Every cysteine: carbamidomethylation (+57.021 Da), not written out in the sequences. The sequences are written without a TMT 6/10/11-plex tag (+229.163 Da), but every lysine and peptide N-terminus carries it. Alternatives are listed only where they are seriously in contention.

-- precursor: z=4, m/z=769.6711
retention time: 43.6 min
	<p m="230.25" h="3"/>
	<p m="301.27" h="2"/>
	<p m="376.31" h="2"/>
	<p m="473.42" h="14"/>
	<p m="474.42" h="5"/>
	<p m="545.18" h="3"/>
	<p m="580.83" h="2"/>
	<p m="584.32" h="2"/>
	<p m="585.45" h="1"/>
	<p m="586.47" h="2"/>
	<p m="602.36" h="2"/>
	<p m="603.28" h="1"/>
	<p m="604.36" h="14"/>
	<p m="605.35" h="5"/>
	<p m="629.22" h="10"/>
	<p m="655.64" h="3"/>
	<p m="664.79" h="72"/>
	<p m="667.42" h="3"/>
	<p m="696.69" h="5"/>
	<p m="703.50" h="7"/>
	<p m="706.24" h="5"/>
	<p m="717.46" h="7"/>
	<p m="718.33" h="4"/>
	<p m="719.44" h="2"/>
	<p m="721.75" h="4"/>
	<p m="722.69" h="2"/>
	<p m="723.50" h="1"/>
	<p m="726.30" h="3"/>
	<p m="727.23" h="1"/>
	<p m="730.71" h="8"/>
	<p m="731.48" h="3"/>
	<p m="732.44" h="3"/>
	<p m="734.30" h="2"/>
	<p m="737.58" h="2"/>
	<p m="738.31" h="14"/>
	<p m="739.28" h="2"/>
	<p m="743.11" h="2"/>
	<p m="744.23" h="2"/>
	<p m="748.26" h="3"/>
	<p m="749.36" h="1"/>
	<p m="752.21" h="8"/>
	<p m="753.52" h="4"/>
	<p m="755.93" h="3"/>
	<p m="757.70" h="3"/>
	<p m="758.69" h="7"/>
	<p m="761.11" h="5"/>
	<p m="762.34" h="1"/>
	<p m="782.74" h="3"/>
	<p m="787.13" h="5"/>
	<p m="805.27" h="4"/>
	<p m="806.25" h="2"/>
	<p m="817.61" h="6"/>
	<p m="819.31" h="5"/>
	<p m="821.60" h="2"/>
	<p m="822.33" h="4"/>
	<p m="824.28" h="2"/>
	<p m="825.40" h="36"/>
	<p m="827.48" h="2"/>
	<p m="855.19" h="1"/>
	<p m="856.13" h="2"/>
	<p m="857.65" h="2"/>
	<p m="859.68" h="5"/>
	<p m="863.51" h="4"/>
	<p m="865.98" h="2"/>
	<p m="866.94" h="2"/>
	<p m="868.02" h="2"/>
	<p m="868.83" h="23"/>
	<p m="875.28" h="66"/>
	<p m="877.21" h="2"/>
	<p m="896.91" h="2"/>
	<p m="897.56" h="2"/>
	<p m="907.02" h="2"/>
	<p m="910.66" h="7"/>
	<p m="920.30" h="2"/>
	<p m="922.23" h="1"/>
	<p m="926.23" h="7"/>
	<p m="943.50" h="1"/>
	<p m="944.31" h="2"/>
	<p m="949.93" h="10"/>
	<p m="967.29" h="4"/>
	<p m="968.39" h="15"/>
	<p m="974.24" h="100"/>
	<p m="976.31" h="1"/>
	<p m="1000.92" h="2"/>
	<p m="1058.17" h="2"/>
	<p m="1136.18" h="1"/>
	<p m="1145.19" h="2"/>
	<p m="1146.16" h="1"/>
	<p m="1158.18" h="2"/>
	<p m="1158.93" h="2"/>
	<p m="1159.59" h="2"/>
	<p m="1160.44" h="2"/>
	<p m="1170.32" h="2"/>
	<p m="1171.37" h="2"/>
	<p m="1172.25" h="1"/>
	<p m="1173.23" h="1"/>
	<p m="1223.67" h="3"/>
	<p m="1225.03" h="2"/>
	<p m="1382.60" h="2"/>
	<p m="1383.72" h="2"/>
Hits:
#1 ASTDNSPSSKAEDAPAKEEPK [99%]
PTMs: only the fixed ones | Precursor neutral mass: 3074.655 Da
Fragment matches:
| m/z | ion |
|---|---|
| 301.27 | b1 |
| 473.42 | y2 |
| 474.42 | y2 isotope |
| 602.36 | y3 |
| 604.36 | b4 |
| 605.35 | b4 isotope |
| 629.22 | y7 2+ |
| 664.79 | y8 2+ |
| 717.46 | b10 2+ |
| 805.27 | b6 |
| 806.25 | b6 isotope |
| 817.61 | b12 2+ |
| 868.83 | b19 3+ |
| 875.28 | b13 2+ |
| 910.66 | b14 2+ |
| 949.93 | b15-H2O 2+ |

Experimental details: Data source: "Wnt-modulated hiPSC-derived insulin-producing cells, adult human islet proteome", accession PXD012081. The origin of the sample is Homo sapiens. The proteins had been digested by trypsin. Fragment spectra were generated by CID and measured on Orbitrap Fusion. MS2 resolution: low (0.5 m/z tolerance).